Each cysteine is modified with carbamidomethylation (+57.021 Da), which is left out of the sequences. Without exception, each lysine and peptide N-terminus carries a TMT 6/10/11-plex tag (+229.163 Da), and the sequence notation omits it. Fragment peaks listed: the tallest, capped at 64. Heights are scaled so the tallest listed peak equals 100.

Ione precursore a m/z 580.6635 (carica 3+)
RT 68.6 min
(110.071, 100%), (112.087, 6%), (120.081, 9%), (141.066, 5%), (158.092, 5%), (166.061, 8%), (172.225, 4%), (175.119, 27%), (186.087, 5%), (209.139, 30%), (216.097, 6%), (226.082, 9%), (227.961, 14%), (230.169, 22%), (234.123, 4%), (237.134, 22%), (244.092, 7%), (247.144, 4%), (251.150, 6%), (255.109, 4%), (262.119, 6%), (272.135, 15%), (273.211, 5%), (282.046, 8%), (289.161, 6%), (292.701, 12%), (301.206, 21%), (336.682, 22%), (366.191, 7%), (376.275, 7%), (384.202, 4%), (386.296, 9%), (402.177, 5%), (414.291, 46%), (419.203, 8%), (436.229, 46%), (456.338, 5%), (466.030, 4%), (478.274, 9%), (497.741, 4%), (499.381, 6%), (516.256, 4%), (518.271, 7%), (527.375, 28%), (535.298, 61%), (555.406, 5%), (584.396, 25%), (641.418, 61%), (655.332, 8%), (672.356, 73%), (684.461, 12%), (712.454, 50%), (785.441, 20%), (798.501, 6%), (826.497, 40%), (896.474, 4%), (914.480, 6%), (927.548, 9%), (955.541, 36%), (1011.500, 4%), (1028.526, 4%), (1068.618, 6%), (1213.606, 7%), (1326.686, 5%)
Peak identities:
110.071 → imm H
112.087 → imm R-NH3
120.081 → imm F
158.092 → y(1)-NH3
175.119 → y(1)
186.087 → int AN
209.139 → int HV-CO
216.097 → int NE-CO
226.082 → int NE-H2O
230.169 → whole tag
234.123 → int FN-CO
237.134 → int HV
244.092 → int NE
247.144 → int VF
251.150 → int IH
262.119 → int FN
272.135 → y(2)-NH3
273.211 → a(1)
289.161 → y(2)
301.206 → b(1)
336.682 → y(5)++
384.202 → int HVF
386.296 → a(2)
414.291 → b(2)
419.203 → y(3)-NH3
436.229 → y(3)
499.381 → a(3)
518.271 → y(4)-NH3
527.375 → b(3)
535.298 → y(4)
584.396 → b(4)
641.418 → b(5)
655.332 → y(5)-NH3
672.356 → y(5)
684.461 → a(6)
712.454 → b(6)
785.441 → y(6)
798.501 → a(7)
826.497 → b(7)
896.474 → y(7)-H2O
914.480 → y(7)
927.548 → a(8)
955.541 → b(8)
1011.500 → y(8)-NH3
1028.526 → y(8)
1068.618 → b(9)
1213.606 → y(11)
1326.686 → y(12)
Best candidate: ALLGGANEIHVFNR
Match confidence: 99%
Modified residues: only the fixed ones
Formula: C75[13C]4H127N22[15N]O21
Monoisotopic mass: 1738.9681 Da
Mass error: +0.3 ppm
Matched intensity: 90%
Organism: Drosophila melanogaster
Order not fixed by the main ion series: none

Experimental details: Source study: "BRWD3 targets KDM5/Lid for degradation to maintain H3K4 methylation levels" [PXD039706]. Species of origin: Drosophila melanogaster. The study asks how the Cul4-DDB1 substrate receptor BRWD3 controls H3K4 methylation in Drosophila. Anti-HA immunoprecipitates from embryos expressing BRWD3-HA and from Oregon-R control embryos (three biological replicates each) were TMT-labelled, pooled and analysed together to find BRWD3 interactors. Sample details: material: embryos; time: 18-24 h after egg laying; extract: anti-HA immunoprecipitation; mixed conditions: BRWD3-HA IP and Oregon-R control IP, 3 replicates each. Digestion: trypsin. How were the spectra acquired? On Orbitrap Fusion, using HCD.